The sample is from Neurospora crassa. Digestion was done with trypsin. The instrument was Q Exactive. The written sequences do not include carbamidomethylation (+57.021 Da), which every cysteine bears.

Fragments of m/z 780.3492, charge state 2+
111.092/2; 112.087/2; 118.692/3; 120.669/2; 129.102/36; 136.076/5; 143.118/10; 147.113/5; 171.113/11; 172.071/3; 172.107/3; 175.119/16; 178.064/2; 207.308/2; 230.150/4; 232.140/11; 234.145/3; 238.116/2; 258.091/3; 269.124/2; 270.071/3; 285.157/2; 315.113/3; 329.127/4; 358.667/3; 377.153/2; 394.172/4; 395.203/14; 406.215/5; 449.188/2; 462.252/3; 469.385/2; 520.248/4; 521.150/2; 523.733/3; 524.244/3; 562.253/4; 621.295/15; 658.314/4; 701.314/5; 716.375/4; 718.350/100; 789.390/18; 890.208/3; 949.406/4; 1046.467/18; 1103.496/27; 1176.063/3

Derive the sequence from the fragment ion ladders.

A neutral mass of 1558.684 Da follows from the precursor at m/z 780.3492 with charge 2+.

The y series is read from the C-terminus and starts from water plus a proton (19.018):
y1 175.119: +156.101 = R
y2 232.140: +57.021 = G
y3 395.203: +163.063 = Y
y4 524.244: +129.041 = E
y5 621.295: +97.051 = P
y6 718.350: +97.055 = P
y7 789.390: +71.040 = A
y8 949.406: +160.016 = C(+57.02)
y9 1046.467: +97.061 = P
y10 1103.496: +57.029 = G
From the last y ion to the intact peptide (MH+): 456.20 = a stretch of undetermined residues

b series, N-terminal end first, starting from the mass of a proton (1.007):
b2 171.113: +170.106 = a gap that could be A + V, or G + L/I
b3 285.157: +114.044 = N

The complement of y 1103.496 lies 172.05 from b 285.157: a gap that could be D + G

Together the steps give <170.106>N<172.05>GPCAPPEYGR, with each open stretch written as its mass.

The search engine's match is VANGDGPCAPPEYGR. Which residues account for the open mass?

Gap 170.106 -> VA (170.106)
Gap 172.05 -> GD (172.048)
The whole peptide comes to 1558.683 Da, against 1558.684 measured.

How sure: almost certain
Matched peaks:
y6: 718.350
y10: 1103.496
y9: 1046.467
y7: 789.390
y1: 175.119
y5: 621.295
y3: 395.203
b2: 171.113
y2: 232.140
a2: 143.118
y6-NH3: 701.314
imm. Y: 136.076
y8: 949.406
internal-PCA: 329.127
internal-PC: 258.091
y9++: 523.733
y4: 524.244
internal-GPC: 315.113
internal-NG: 172.071
b3: 285.157
imm. R-NH3: 112.087